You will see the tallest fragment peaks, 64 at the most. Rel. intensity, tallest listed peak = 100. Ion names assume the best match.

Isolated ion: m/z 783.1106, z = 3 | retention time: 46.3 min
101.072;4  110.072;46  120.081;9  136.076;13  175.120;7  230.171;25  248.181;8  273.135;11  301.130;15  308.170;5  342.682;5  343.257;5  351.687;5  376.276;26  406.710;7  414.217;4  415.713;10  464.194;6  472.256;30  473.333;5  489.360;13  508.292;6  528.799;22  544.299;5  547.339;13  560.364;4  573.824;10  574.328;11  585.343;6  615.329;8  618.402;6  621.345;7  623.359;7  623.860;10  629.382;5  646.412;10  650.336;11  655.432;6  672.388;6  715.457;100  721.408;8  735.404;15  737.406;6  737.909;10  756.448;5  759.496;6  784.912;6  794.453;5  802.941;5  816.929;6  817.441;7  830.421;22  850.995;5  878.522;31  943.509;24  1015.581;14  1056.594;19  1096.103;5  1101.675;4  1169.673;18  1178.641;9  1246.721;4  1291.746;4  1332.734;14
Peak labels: {"376.276": "y1 +K[TMT6plex]", "489.360": "y2 +L", "618.402": "y3 +E", "715.457": "y4 +P", "878.522": "y5 +Y", "1015.581": "y6 +H", "508.292": "y6++", "1178.641": "y7 +Y", "1291.746": "y8 +L", "544.299": "b4", "615.329": "b5 +A", "830.421": "b7 +SQ", "943.509": "b8 +L", "1056.594": "b9 +I", "1169.673": "b10 +L", "1332.734": "b11 +Y", "735.404": "b12++ +H", "816.929": "b13++ +Y", "273.135": "int. YH-CO", "301.130": "int. YH", "414.217": "int. LYH", "464.194": "int. YHY", "101.072": "imm Q", "110.072": "imm H", "136.076": "imm Y", "230.171": "whole tag"}
Interpretation: [TMT6plex]-GDAAASQLILYHYPELK[TMT6plex]
Confidence: 99%
Cleavages seen: 12 of 16
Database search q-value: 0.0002
Precursor neutral mass: 2346.310 Da

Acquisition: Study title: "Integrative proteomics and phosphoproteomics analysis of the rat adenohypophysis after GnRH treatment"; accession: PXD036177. The material is from Rattus norvegicus. The sample was digested using trypsin. Fragmentation was carried out by HCD, with Q Exactive HF as the instrument.